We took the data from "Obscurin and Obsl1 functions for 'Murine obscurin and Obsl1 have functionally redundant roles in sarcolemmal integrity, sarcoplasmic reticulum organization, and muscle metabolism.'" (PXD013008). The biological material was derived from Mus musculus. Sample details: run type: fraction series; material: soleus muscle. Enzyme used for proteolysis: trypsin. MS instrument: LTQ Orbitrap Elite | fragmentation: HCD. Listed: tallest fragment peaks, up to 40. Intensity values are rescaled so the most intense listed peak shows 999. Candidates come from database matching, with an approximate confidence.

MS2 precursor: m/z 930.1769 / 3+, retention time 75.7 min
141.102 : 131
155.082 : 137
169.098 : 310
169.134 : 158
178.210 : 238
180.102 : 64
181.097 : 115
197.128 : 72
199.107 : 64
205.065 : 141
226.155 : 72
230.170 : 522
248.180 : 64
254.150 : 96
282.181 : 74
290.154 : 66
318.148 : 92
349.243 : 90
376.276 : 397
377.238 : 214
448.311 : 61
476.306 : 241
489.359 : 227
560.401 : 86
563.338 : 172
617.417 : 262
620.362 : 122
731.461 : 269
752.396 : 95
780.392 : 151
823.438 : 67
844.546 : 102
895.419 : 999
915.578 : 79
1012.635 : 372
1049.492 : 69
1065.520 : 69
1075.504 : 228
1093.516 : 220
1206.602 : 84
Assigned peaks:
- y1, 376.28
- y2, 489.36
- y3, 560.40
- y4, 617.42
- y5, 731.46
- y6, 844.55
- y7, 915.58
- y8, 1012.64
- b1, 377.24
- b2, 476.31
- b3, 563.34
- b4, 620.36
- b5, 780.39
- b6, 895.42
- b8, 1093.52
- b9, 1206.60
- b8-H2O, 1075.50
- a1, 349.24
- a2, 448.31
- a5, 752.40
- a8, 1065.52
- int(PA-CO), 141.10
- int(GP), 155.08
- int(PA), 169.10
- int(PV-CO), 169.13
- int(PT-H2O), 181.10
- int(PV), 197.13
- int(PT), 199.11
- int(M(ox)G), 205.07
- int(GPV), 254.15
- int(PAI), 282.18
- int(IM(ox)G), 318.15
- tag ion, 230.17
Likeliest peptide: (tmt)-FVSGC(cam)DPTIM(ox)GIGPVPAINGALK(tmt)
Match probability: 95%
Modifications: a TMT 6/10/11-plex tag on the N-terminus, carbamidomethylation on C5, oxidation on M10 and a TMT 6/10/11-plex tag on K23 | Theoretical neutral mass: 2787.5069 Da | Taxon: Mus musculus | Precursor neutral mass: 2787.509 Da | Termini: one end was not made by the enzyme